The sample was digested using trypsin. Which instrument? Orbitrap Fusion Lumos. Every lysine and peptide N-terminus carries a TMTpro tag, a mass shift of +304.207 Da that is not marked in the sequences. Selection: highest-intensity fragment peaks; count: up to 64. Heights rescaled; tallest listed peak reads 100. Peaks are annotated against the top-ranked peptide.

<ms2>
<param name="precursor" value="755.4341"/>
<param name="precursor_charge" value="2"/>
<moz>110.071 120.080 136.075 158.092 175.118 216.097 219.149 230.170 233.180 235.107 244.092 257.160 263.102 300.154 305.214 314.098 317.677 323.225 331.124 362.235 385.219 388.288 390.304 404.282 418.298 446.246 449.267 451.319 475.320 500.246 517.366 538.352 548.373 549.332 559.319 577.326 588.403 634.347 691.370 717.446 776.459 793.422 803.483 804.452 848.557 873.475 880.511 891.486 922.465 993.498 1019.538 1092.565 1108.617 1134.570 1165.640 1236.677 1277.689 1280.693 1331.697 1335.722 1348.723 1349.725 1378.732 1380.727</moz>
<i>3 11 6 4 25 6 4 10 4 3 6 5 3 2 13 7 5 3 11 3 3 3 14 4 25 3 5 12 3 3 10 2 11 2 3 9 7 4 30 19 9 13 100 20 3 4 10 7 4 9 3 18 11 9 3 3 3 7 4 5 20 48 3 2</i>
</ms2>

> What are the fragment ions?
136.08: imm Y | 158.09: y1-NH3 | 175.12: y1 | 244.09: int. N(deam)GA | 257.16: y2-NH3 | 300.15: int. VAE | 305.21: intact tag | 385.22: y4-NH3 | 390.30: a1 | 418.30: b1 | 500.25: y5-NH3 | 517.37: b2 | 588.40: b3 | 717.45: b4 | 793.42: y7 | 880.51: b5 | 922.47: y8 | 993.50: y9 | 1092.57: y10 | 1108.62: b7 | 1165.64: b8 | 1236.68: b9

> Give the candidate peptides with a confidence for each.
IVAEYLN(deam)GAVR, 99%

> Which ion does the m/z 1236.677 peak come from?
The ion observed at m/z 1236.677 is b9. It represents the first 9 residues (IVAEYLNGA), charge 1+.

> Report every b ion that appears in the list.
b1, b2, b3, b4, b5, b7, b8 and b9.

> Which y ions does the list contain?
y1, y7, y8, y9 and y10.